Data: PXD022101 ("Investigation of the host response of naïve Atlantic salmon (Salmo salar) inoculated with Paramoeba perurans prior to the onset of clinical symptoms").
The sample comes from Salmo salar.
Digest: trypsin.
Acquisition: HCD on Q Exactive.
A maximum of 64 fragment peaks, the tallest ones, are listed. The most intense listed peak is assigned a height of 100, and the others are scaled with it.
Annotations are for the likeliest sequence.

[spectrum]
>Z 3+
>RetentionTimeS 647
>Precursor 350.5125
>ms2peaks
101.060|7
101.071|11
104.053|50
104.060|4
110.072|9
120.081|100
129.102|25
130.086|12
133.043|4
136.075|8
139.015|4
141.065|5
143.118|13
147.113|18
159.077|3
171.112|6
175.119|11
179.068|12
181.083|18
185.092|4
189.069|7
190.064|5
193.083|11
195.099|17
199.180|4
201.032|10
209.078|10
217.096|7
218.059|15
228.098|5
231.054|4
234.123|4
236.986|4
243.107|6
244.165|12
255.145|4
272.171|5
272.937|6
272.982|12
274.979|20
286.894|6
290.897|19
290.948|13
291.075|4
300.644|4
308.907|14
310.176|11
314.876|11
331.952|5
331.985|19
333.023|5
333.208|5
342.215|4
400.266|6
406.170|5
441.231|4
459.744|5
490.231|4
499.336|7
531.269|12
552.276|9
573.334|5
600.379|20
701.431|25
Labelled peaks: M immonium (104.05); y1-H2O (129.10); y1-NH3 (130.09); C(cam) immonium (133.04); y1 (147.11); b2 (189.07); y2 (244.17); y6-H2O++ (342.22); y3 (400.27); y8++ (459.74); y4 (499.34); y5 (600.38); y6 (701.43)
First choice: MGC[+57.0215]TTVRPK [0.99]
Modifications: carbamidomethylation on C3; Chemical formula: C42H76N14O13S2; Bond coverage: 8 of 8; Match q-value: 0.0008; Order taken from the database: none